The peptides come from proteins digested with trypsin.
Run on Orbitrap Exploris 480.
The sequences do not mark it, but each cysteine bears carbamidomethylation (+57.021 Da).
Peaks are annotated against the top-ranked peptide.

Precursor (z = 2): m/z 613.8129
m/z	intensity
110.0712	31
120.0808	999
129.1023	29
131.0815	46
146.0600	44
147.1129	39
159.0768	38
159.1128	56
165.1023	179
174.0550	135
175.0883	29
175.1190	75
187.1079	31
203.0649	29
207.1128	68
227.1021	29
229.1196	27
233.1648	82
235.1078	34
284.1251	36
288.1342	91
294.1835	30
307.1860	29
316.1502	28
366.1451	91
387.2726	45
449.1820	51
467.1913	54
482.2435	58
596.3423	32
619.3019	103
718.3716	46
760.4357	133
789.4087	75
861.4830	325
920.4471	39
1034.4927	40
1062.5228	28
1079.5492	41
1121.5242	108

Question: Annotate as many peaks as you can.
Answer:
120.0808: immonium F
861.4830: y7
760.4357: y6
366.1451: b2
175.1190: y1
467.1913: b3
449.1820: b3-H2O
387.2726: y3
1079.5492: y8
1034.4927: b8-H2O
596.3423: y5-NH3
307.1860: y5^2
227.1021: internal PE
1062.5228: y8-NH3
229.1196: internal EV

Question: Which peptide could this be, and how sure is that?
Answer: FW[Dioxidation]TFPEVLR
Estimated probability: 90%

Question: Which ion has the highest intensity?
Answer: The peak at m/z 120.0808 is immonium F: the immonium ion of phenylalanine.

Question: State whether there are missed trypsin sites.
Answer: It has none.